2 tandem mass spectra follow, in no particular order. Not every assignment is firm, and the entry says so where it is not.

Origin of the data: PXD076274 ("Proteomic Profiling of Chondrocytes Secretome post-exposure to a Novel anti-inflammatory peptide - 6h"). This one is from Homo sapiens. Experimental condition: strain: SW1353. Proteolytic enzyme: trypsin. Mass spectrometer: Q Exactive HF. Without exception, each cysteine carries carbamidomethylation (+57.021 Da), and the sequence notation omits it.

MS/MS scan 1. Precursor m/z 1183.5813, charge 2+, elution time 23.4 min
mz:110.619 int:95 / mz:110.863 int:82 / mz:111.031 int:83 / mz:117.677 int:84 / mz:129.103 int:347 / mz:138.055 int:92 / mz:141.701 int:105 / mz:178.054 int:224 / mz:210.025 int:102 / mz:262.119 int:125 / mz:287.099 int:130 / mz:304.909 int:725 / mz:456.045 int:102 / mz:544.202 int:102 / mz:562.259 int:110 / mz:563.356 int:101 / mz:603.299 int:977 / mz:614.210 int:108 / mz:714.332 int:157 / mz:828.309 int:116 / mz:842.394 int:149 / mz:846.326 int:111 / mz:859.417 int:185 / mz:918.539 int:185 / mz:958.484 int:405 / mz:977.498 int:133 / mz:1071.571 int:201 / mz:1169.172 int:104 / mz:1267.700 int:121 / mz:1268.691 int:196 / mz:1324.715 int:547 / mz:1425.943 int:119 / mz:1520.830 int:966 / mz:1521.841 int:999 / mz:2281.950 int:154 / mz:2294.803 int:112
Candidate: GNDQESSQPVGPVIVQQPTEEK 90%
Assigned peaks: 129.103 -> y1-H2O; 287.099 -> b3; 544.202 -> b5; 563.356 -> internal PVGPVI; 603.299 -> y5; 614.210 -> b6-NH3; 714.332 -> y6-NH3; 828.309 -> b8-H2O; 842.394 -> y7-NH3; 846.326 -> b8; 859.417 -> y7; 958.484 -> y8; 1071.571 -> y9; 1267.700 -> y11; 1324.715 -> y12; 1520.830 -> y14; 1521.841 -> y14 iso1

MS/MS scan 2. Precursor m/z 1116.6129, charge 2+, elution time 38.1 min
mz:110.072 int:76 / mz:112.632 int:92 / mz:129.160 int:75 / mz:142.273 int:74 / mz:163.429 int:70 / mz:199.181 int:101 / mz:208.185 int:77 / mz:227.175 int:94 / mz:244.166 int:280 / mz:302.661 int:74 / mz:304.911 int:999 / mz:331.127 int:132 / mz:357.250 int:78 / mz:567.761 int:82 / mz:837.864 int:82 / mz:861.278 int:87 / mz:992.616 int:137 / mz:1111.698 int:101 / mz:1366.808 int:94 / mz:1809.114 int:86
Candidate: unidentified